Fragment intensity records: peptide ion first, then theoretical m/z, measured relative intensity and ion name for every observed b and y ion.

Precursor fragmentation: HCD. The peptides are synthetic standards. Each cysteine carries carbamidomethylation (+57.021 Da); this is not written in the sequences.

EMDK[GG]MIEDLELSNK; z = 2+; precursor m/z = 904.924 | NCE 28
1060.552/100 y9
947.468/99 y8
1191.593/91 y10
348.188/57 y3
461.272/39 y4
818.425/32 y7
717.369/28 y11^2+
590.314/27 y5
774.882/26 y12^2+
261.156/25 y2
703.398/25 y6
862.380/20 b6
749.296/16 b5
618.255/15 b4
1348.576/9 b10
1219.533/8 b9
147.113/7 y1
840.403/7 y13^2+
991.422/5 b7

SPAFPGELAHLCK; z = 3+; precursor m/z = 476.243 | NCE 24
512.766/100 y9^2+
586.300/26 y10^2+
621.819/19 y11^2+
256.129/15 b3
185.092/13 b2
403.198/7 b4
1024.524/6 y9
557.286/5 y4
628.324/5 y5
307.143/3 y2
670.345/3 y12^2+
927.472/3 y8
147.113/2 y1
279.147/2 y4^2+
314.665/2 y5^2+
371.207/2 y6^2+
420.228/2 y3
464.239/2 y8^2+
504.251/2 b10^2+
686.314/2 b7
741.408/2 y6
870.450/2 y7

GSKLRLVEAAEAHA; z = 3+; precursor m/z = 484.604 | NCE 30
590.328/100 y11^2+
227.114/62 y2
654.375/61 y12^2+
577.830/51 b11^2+
698.310/42 y7
498.231/40 y5
569.268/40 y6
298.151/38 y3
613.349/35 b12^2+
377.750/26 b7^2+
513.309/26 b10^2+
477.790/22 b9^2+
427.194/21 y4
442.272/19 b8^2+
533.786/19 y10^2+
271.674/17 b5^2+
954.573/15 b9
328.216/14 b6^2+
883.536/14 b8
145.061/12 b2
754.493/12 b7
542.341/11 b5
1025.610/8 b10
249.619/6 y5^2+
1154.653/6 b11
386.240/4 b4

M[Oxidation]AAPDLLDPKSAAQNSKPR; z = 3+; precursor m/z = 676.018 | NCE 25
868.968/100 y16^2+
219.080/23 b2
290.117/20 b3
592.331/20 y11^2+
904.487/19 y17^2+
843.392/6 b8
1183.654/6 y11
762.928/4 y14^2+
940.005/4 y18^2+
649.844/3 y12^2+
706.386/3 y13^2+
820.442/2 y15^2+
958.506/2 y9

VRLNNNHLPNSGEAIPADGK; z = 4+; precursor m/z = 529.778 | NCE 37
487.251/100 y5
961.533/54 b8
723.366/38 b13^2+
204.134/27 y2
424.728/25 b7^2+
319.161/23 y3
244.129/22 y5^2+
848.449/21 b7
481.270/17 b8^2+
390.198/15 y4
147.113/13 y1
758.884/12 b14^2+
586.818/11 b10^2+
711.390/11 b6
469.241/9 y14^3+
658.845/9 b12^2+
600.335/6 y6
529.796/5 b9^2+
630.334/5 b11^2+
671.372/5 y7
597.347/2 b5

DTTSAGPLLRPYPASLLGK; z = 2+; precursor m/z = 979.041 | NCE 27
204.134/100 y2
317.218/76 y3
921.528/75 y18^2+
1012.542/44 b10
1272.658/43 b12
685.424/41 y7
1640.864/40 b16
1753.948/37 b17
1481.884/32 y14
741.446/31 y14^2+
945.540/31 y9
147.113/24 y1
764.394/24 b15^2+
820.480/24 y16^2+
871.004/23 y17^2+
712.935/22 y13^2+
776.964/21 y15^2+
430.302/19 y4
517.334/19 y5
1101.641/19 y10
1424.862/19 y13
1440.748/19 b14
1527.780/19 b15
1810.970/15 b18
856.441/14 b9
877.478/14 b17^2+
533.220/13 b6
743.357/10 b8
1214.726/10 y11
1552.921/10 y15
905.989/9 b18^2+
217.082/7 b2
476.199/5 b5
720.878/5 b14^2+
405.162/4 b4

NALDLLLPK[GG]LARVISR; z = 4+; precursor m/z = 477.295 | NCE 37
577.362/100 y9^2+
633.904/22 y10^2+
385.244/21 y9^3+
690.446/12 y11^2+
414.198/11 b4
528.835/7 y8^2+
407.767/6 y7^2+
527.282/6 b5
804.501/6 y13^2+
175.119/5 y1
186.087/5 b2
746.988/5 y12^2+
299.171/4 b3
351.224/2 y6^2+
474.303/2 y4
262.151/1 y2
375.235/1 y3
422.938/1 y10^3+
640.366/1 b6

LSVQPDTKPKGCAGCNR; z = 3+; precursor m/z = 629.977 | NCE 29
730.840/100 y13^2+
624.800/13 y11^2+
887.920/10 y16^2+
1019.451/10 y9
844.404/8 y15^2+
201.123/6 b2
794.870/5 y14^2+
428.250/4 b4
510.229/4 y9^2+
682.314/3 y12^2+
794.303/2 y7
175.119/1 y1
300.192/1 b3
577.251/1 y5

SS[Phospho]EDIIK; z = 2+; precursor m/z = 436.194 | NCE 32
147.113/100 y1
260.197/69 y2
488.308/50 y4
373.281/25 y3
617.350/15 y5
499.107/5 b4
255.038/4 b2
784.349/2 y6

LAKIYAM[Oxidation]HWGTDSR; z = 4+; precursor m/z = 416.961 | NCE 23
517.917/100 y13^3+
262.151/24 y2
676.806/22 y11^2+
494.238/17 y12^3+
620.264/15 y10^2+
535.247/13 y5
538.733/12 y9^2+
377.178/5 y3
503.214/5 y8^2+
313.223/4 b3
721.326/4 y6
185.128/3 b2
361.167/3 y6^2+
429.696/3 y7^2+
472.755/3 b8^2+
175.119/2 y1
426.307/2 b4
468.564/2 b12^3+
594.305/2 b10^2+
858.385/2 y7
413.845/1 y10^3+

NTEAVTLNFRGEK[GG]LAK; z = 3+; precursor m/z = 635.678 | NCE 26
845.468/100 y14^2+
780.946/88 y13^2+
745.428/46 y12^2+
695.894/45 y11^2+
216.098/26 b2
645.370/8 y10^2+
895.992/7 y15^2+
345.140/5 b3
416.178/5 b4
147.113/4 y1
588.828/4 y9^2+
218.150/3 y2
843.421/2 b8
616.294/1 b6

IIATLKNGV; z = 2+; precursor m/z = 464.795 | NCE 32
702.414/100 y7
227.175/76 b2
417.246/60 y4
530.330/30 y5
631.377/29 y6
118.086/15 y1
815.499/12 y8
289.151/8 y3
298.213/7 b3
175.108/3 y2
811.504/2 b8

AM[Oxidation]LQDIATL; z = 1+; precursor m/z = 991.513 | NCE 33
219.080/100 b2
575.249/55 b5
332.164/45 b3
460.222/21 b4
688.333/11 b6
759.371/4 b7
233.150/3 y2
860.418/1 b8

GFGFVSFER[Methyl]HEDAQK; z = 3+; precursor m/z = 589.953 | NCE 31
782.381/100 y13^2+
680.336/50 y11^2+
630.802/43 y10^2+
205.097/26 b2
753.870/18 y12^2+
262.119/15 b3
346.208/12 y3
587.286/7 y9^2+
147.113/6 y1
461.235/5 y4
275.171/3 y2
727.337/3 y6
1260.597/3 y10
409.187/2 b4
449.230/2 y7^2+
513.752/2 y8^2+
654.312/2 b11^2+
897.454/2 y7
508.255/1 b5